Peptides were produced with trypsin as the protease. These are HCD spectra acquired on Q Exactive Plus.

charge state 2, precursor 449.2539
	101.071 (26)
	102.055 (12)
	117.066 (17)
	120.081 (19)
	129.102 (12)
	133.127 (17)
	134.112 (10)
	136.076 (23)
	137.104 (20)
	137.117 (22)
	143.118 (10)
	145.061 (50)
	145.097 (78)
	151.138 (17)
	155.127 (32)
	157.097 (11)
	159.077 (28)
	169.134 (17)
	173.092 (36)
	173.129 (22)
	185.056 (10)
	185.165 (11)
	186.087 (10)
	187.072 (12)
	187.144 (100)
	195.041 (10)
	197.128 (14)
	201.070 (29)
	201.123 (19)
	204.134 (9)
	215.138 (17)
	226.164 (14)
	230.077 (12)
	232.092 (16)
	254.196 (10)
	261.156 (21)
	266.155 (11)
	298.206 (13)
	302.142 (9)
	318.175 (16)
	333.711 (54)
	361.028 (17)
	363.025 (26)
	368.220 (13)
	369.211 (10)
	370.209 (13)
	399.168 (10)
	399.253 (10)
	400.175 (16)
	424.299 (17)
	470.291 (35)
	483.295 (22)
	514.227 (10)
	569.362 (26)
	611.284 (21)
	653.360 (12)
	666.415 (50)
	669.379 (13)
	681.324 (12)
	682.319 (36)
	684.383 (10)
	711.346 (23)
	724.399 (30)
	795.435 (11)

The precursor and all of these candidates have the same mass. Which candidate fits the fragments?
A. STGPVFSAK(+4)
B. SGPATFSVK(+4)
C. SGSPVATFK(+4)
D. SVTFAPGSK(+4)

Answer: C (SGSPVATFK(+4)).

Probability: 0.99
Annotated peaks: 151.138 [y1], 298.206 [y2], 399.253 [y3], 470.291 [y4], 569.362 [y5], 666.415 [y6], 333.711 [y6^2+], 145.061 [b2], 232.092 [b3], 133.127 [y1-18], 134.112 [y1-17], 368.220 [y7-18^2+], 117.066 [a2], 369.211 [internal-PVAT], 120.081 [imm(F)]